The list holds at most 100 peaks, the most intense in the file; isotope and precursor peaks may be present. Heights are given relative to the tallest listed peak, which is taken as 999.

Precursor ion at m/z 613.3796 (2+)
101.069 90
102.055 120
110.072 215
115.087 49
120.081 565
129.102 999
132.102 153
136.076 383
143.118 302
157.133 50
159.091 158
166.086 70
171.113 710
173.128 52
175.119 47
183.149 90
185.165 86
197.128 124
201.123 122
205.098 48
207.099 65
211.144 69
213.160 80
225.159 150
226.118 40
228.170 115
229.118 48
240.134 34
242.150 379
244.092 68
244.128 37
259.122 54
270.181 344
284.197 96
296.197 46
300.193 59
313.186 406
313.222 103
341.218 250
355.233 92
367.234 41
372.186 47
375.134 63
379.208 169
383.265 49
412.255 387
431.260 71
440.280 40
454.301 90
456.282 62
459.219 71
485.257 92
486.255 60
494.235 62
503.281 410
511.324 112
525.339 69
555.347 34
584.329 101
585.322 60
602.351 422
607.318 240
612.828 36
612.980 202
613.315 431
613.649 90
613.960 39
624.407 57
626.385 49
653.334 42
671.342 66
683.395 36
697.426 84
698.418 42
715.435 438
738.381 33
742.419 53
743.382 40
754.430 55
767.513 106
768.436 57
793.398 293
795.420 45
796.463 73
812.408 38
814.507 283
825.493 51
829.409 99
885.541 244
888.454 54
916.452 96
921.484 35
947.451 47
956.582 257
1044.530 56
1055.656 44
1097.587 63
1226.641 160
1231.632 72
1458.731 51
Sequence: VAVAAVIVKDQL, 99%
Modified residues: none
Calculated mass: 1224.7442 Da
Cleavages seen: 8 of 11
From protein: Aldehyde dehydrogenase family 3 member A2 (Aldh3a2, P47740)
Residues the ladder does not order: V1-A2, K9-Q11
Fragment matches: 132.102 y1 | 503.281 y4 | 602.351 y5 | 715.435 y6 | 814.507 y7 | 885.541 y8 | 956.582 y9 | 1055.656 y10 | 171.113 b2 | 270.181 b3 | 341.218 b4 | 412.255 b5 | 511.324 b6 | 624.407 b7 | 242.150 y2-H2O | 585.322 y5-NH3 | 697.426 y6-H2O | 143.118 a2 | 313.222 a4 | 284.197 int AVI | 313.186 int AVAA | 355.233 int AAVI | 372.186 int KDQ | 383.265 int AVIV | 456.282 int IVKD

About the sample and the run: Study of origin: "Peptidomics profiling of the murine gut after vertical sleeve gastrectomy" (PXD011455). Source species: Mus musculus. Conditions of this sample: extract: 80% acetonitrile supernatant, HLB solid phase extraction, reduced and alkylated peptides. Digestion: none; peptides measured without protease treatment. Tandem mass spectra were obtained on Q Exactive.